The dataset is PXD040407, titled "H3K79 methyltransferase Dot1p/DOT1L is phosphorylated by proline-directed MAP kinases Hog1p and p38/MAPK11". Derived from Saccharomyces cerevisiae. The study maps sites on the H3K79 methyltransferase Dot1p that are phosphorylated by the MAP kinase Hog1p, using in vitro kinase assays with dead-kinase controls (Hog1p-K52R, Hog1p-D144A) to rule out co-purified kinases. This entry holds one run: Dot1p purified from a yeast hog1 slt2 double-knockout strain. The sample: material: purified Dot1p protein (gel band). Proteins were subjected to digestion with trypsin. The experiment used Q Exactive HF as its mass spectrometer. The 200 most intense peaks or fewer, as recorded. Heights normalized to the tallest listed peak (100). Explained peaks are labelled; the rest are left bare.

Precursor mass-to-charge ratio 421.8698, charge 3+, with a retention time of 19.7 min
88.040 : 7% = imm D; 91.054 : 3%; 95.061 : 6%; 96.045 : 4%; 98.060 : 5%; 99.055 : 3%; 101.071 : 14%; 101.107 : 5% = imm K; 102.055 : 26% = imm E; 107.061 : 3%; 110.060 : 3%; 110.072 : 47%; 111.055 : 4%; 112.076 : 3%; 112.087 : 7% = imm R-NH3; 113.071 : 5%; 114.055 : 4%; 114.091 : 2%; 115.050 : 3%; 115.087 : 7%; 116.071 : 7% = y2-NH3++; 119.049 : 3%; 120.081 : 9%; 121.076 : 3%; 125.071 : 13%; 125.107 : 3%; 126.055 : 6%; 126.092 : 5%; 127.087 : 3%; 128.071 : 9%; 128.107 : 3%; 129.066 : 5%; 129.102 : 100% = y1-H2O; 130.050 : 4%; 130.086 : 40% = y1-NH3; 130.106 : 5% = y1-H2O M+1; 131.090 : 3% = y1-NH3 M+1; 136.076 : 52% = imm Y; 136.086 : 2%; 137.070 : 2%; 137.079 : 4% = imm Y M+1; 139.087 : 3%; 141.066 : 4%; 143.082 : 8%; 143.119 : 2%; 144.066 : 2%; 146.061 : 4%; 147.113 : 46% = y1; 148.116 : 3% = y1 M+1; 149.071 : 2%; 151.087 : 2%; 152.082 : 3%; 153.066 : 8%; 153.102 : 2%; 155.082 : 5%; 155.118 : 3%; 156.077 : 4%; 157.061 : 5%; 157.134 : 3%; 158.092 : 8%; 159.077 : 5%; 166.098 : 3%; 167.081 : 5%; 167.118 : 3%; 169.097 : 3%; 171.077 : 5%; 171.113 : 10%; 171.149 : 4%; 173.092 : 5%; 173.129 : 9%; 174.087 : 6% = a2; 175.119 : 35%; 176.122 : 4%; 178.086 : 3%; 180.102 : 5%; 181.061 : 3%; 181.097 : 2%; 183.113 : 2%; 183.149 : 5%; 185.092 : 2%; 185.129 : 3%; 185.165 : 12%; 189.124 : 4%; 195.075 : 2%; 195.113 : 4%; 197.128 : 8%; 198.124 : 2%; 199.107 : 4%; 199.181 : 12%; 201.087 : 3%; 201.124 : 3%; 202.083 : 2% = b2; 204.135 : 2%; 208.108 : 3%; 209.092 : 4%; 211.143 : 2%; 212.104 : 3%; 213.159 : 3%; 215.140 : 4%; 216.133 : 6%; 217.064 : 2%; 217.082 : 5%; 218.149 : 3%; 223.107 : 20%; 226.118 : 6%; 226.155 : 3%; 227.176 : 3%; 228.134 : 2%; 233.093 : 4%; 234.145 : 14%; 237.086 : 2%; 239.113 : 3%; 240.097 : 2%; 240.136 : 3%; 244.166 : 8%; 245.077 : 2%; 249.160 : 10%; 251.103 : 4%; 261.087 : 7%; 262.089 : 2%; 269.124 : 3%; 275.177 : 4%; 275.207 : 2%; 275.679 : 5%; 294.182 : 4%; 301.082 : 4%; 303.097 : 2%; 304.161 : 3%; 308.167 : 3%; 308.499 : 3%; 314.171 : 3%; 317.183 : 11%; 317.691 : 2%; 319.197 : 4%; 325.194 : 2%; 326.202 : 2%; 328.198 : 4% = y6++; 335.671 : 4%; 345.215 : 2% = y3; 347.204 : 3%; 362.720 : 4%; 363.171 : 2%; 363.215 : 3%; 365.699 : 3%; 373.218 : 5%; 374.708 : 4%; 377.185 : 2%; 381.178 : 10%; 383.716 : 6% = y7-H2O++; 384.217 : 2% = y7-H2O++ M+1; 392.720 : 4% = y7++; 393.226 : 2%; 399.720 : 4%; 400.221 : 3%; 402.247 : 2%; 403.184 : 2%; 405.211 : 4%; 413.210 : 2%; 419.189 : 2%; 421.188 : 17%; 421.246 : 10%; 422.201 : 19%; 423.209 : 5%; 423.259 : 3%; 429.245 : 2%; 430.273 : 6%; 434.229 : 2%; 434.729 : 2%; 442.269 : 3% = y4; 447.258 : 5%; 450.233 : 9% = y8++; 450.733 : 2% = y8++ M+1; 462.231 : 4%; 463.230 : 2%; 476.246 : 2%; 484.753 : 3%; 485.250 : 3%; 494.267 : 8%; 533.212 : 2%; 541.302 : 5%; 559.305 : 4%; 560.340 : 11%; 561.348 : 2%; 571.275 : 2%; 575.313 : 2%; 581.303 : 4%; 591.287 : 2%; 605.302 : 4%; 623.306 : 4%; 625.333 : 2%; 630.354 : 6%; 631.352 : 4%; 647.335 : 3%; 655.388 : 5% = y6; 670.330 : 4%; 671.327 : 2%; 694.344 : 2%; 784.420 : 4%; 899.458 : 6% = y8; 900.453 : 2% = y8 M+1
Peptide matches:
- NSYDEGRPPTK (probable)
Molecular formula: C53H82N16O20; Calculated monoisotopic mass: 1262.5891 Da; Error: -1.2 ppm; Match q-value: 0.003; Source protein: Glycerophosphocholine phosphodiesterase GDE1 (GDE1, Q02979); Residues: 46-56
Looks chimeric with: KPARPTM[Oxidation]STAEIM[Oxidation]SK [z=4] - b2 at 226.155 | y2 at 234.145 | y3 at 381.178 | y4 at 494.267 | y5 at 623.306 | y6 at 694.344